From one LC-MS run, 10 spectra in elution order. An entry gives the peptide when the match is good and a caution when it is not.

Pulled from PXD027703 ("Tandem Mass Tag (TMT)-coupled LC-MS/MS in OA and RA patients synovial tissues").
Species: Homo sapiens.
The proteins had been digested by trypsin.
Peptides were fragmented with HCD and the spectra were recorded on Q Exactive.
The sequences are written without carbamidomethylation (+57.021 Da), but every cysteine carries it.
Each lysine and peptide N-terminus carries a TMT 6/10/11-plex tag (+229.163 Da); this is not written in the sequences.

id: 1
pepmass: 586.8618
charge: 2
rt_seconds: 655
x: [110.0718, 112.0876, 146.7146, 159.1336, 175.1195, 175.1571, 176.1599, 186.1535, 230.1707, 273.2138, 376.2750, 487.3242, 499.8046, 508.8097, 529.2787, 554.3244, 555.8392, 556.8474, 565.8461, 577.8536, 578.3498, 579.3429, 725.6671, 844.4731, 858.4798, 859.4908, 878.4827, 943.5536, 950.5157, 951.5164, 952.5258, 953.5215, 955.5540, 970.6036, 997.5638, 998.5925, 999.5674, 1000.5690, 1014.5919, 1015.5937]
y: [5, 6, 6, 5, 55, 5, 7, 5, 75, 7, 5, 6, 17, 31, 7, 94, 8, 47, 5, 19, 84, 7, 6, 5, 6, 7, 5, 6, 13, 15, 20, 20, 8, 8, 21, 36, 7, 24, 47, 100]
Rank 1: no peptide assigned

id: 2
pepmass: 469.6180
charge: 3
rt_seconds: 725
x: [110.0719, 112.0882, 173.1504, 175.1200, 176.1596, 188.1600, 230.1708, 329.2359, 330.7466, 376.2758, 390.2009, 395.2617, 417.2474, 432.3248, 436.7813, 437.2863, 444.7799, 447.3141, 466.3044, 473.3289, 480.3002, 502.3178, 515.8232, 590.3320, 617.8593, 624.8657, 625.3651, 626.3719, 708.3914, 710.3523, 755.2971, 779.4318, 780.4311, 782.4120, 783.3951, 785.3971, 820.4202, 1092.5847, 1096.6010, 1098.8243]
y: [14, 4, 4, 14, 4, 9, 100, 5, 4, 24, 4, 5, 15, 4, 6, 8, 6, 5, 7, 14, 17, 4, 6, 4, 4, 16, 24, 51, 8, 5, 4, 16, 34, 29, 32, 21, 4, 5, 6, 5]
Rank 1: KTEAAATTR
Probability: 0.90
Explained intensity: 28%
Cleavages seen: 6 of 8
Protein match: Microtubule-associated protein 4 (MAP4, P27816)
Stretches of unproven order: T2-E3
Explained peaks: 112.0882 -> immonium R-NH3; 175.1200 -> y1; 230.1708 -> whole tag; 444.7799 -> b4++; 480.3002 -> b5++; 515.8232 -> b6++; 590.3320 -> y6; 820.4202 -> y8

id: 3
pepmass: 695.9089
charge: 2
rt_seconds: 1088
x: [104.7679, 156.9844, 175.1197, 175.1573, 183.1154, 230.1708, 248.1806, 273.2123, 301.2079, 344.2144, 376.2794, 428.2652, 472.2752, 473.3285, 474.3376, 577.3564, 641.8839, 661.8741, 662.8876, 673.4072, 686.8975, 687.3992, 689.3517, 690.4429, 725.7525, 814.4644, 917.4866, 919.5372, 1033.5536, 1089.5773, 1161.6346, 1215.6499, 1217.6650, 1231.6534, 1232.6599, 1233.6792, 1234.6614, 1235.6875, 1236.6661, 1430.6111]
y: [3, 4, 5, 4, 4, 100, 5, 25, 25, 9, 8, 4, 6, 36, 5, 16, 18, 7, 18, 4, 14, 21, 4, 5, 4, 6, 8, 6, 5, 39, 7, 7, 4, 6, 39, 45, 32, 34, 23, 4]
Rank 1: NQTQLSNK
Probability: 0.70
Close rivals: anything else (0.30)
Explained peaks: 230.1708 -> whole tag; 344.2144 -> b1; 376.2794 -> y1; 472.2752 -> b2; 577.3564 -> y3; 673.4072 -> y4-NH3; 686.8975 -> precursor-H2O++; 687.3992 -> precursor-NH3++; 690.4429 -> y4; 814.4644 -> b5; 919.5372 -> y6

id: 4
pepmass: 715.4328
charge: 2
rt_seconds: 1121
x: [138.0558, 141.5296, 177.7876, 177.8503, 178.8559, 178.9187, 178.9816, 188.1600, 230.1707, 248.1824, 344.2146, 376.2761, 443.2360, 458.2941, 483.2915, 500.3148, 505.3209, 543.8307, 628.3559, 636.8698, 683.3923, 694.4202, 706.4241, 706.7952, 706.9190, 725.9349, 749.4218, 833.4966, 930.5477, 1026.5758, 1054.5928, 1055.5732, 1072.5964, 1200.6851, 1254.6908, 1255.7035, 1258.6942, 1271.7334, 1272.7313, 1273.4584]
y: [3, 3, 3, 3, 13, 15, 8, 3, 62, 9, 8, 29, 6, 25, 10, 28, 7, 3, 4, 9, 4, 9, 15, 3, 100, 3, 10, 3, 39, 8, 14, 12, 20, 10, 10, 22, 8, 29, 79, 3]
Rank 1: NRPGSALEK
Probability: 0.75
Close rivals: anything else (0.25)
Explained peaks: 230.1707 -> whole tag; 344.2146 -> b1; 376.2761 -> y1; 483.2915 -> b2-NH3; 500.3148 -> b2; 505.3209 -> y2; 543.8307 -> y8++; 706.4241 -> precursor-H2O++; 706.9190 -> precursor-NH3++; 833.4966 -> y6; 930.5477 -> y7; 1054.5928 -> b8

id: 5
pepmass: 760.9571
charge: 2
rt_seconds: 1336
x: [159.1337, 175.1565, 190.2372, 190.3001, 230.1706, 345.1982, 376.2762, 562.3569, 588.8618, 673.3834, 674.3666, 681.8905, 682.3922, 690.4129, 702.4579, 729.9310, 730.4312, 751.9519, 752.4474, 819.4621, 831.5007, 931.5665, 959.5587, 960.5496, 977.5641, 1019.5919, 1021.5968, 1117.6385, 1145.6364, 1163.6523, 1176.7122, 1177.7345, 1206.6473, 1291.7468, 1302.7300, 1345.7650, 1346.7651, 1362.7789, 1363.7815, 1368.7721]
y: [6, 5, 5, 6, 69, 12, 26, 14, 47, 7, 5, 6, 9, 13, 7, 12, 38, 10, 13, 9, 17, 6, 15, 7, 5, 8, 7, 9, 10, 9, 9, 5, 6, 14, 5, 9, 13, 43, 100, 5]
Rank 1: unknown

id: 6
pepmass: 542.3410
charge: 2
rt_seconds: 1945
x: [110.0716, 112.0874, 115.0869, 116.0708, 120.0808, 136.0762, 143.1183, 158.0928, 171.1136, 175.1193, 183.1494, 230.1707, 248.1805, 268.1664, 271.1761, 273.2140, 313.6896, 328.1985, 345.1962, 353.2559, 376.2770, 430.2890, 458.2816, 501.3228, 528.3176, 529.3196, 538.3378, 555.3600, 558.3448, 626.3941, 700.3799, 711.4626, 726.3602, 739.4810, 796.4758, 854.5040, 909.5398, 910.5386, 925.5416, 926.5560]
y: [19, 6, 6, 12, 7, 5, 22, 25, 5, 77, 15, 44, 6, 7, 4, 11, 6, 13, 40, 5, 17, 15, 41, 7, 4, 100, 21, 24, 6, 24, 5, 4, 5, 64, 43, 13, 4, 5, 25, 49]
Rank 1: DLAPIGIR
Probability: 0.80
Close rivals: anything else (0.20)
Explained peaks: 112.0874 -> immonium R-NH3; 143.1183 -> int(IG-CO); 158.0928 -> y1-NH3; 171.1136 -> int(IG); 175.1193 -> y1; 230.1707 -> whole tag; 268.1664 -> int(PIG); 271.1761 -> y2-NH3; 328.1985 -> y3-NH3; 345.1962 -> b1; 430.2890 -> a2; 458.2816 -> b2; 501.3228 -> a3; 529.3196 -> b3; 538.3378 -> y5-NH3; 555.3600 -> y5; 626.3941 -> y6; 739.4810 -> y7; 796.4758 -> b6

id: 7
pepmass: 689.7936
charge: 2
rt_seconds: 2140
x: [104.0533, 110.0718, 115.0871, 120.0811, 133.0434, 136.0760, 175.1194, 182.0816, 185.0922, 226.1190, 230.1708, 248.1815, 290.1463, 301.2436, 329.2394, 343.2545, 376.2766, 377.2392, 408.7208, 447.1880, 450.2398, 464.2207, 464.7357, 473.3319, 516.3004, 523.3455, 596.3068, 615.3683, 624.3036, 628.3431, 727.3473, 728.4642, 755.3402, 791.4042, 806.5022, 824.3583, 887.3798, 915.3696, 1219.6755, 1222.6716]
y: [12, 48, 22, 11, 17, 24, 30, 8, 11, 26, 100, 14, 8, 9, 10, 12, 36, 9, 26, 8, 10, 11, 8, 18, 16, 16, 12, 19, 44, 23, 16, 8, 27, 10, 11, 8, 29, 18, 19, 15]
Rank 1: unidentified

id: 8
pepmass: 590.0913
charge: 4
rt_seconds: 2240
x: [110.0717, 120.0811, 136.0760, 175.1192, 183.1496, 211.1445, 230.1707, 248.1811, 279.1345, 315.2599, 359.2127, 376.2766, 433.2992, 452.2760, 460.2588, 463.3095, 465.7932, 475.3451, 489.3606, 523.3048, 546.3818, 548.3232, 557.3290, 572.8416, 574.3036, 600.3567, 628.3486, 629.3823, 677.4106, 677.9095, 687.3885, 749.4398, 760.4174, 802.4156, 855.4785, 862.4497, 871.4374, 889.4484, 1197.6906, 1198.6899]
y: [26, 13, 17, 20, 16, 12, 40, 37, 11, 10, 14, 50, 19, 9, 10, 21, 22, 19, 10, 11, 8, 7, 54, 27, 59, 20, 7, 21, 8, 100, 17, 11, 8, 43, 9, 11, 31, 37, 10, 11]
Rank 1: unknown

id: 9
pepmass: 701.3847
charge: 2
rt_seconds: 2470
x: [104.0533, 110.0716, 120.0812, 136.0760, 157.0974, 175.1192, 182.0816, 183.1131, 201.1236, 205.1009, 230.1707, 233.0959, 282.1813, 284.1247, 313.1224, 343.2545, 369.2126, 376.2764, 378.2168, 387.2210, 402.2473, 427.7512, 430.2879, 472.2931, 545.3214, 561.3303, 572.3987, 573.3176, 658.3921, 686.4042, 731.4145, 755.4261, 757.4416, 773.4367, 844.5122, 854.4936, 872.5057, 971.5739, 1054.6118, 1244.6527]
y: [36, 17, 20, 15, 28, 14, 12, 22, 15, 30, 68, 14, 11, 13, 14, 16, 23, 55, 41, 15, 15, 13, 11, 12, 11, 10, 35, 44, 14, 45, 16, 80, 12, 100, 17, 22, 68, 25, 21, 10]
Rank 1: LEWVQDNIR
Probability: 0.50
Close rivals: anything else (0.50)
Explained peaks: 175.1192 -> y1; 230.1707 -> whole tag; 343.2545 -> b1; 402.2473 -> y3; 472.2931 -> b2; 757.4416 -> b4

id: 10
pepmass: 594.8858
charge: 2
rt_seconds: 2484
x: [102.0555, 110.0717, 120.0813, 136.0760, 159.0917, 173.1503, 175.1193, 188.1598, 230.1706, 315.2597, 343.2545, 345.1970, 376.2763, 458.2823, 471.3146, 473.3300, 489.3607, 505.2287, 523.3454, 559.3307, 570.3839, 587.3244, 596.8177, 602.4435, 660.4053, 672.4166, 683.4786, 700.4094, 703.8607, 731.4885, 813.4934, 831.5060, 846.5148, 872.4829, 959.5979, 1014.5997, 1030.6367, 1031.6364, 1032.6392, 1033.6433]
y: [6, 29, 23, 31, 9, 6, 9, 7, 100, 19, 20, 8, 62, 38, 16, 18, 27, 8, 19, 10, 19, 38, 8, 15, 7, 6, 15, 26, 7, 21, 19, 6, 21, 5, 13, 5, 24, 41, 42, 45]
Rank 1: no reliable match